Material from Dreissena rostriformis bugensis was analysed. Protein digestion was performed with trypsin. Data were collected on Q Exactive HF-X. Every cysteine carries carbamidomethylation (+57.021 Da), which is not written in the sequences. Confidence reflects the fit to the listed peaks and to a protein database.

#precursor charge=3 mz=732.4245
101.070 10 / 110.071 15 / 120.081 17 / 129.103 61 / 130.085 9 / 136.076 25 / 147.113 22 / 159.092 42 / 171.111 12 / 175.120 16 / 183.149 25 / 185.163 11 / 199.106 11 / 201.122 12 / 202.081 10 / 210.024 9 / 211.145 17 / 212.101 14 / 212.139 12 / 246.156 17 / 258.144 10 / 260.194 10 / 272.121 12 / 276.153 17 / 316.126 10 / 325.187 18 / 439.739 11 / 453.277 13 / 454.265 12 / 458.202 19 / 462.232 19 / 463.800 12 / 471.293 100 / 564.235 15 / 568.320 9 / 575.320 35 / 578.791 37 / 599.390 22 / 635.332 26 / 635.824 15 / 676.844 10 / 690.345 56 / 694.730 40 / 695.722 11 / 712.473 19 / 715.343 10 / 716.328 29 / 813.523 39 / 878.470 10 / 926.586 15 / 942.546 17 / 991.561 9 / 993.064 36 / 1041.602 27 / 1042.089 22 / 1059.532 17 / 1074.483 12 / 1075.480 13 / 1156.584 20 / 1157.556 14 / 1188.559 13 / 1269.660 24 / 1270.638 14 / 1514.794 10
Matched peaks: 147.113 -> y1, 260.194 -> y2, 471.293 -> y4, 599.390 -> y5, 712.473 -> y6, 813.523 -> y7, 463.800 -> y8^2, 942.546 -> y16^2, 993.064 -> y17^2, 1041.602 -> y18^2, 694.730 -> y18^3, 211.145 -> b2, 991.561 -> b9, 1269.660 -> b11, 635.332 -> b11^2, 129.103 -> y1-18, 130.085 -> y1-17, 454.265 -> y4-17, 183.149 -> a2, 325.187 -> PNL internal, 568.320 -> PTNVR internal, 136.076 -> imm(Y)
Possible peptides: {"LPTNVRPVNYDITLKPNLK": "secure, 99%"}
Modifications: none
Elemental formula: C100H167N27O28
Theoretical neutral mass: 2194.2474 Da
Error: +1.9 ppm
Bond coverage: 11 of 18
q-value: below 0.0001
Protein match: Aminopeptidase (DPMN_188354, A0A9D4DQQ9)
Neutral mass: 2194.252 Da
Residues whose order the peaks leave open: N4-N9, Y10-D11, P16-N17